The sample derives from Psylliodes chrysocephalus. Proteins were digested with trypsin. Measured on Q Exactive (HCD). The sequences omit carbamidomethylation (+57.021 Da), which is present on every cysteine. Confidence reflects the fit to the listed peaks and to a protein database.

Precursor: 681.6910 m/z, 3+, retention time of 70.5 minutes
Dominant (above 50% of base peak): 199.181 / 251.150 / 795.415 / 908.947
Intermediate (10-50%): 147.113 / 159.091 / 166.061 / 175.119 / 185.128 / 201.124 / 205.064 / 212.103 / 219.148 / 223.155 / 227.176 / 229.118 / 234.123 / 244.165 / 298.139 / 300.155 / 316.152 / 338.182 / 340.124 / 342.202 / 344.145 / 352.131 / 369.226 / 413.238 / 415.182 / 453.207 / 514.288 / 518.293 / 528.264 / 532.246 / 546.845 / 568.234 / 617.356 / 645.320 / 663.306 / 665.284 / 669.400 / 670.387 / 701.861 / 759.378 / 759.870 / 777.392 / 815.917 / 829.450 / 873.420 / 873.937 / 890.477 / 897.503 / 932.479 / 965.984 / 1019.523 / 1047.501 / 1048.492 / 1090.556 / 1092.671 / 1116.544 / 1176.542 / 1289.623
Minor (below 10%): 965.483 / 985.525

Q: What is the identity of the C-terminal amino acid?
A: Arginine [R].

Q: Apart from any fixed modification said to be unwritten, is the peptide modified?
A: Nope.

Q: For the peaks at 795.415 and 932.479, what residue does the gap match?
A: The interval measures 137.064 and matches histidine (H), residue mass 137.059.

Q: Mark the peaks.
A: 175.119 = y1+ +R | 795.415 = y6+ | 932.479 = y7+ +H | 1047.501 = y8+ +D | 1176.542 = y9+ +E | 1289.623 = y10+ +L | 645.320 = y10++ | 701.861 = y11++ +I | 759.378 = y12++ +D | 815.917 = y13++ +L | 873.420 = y14++ +D | 908.947 = y15++ +A | 965.483 = y16++ +L | 227.176 = b2+ +IL | 413.238 = b4+ +AD | 199.181 = a2+ | 185.128 = int(LA) | 201.124 = int(DL-CO) | 212.103 = int(PN) | 229.118 = int(DL) | 300.155 = int(LAD) | 342.202 = int(LDI) | 344.145 = int(DLD) | 415.182 = int(ADLD) | 965.984 = y16++ isotope

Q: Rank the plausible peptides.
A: ILADLDILEDHPNFYVR [very high, 99%]

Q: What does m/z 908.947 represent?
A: m/z: 908.947 | Ion: y15++ | Description: the last 15 residues (ADLDILEDHPNFYVR), charge 2+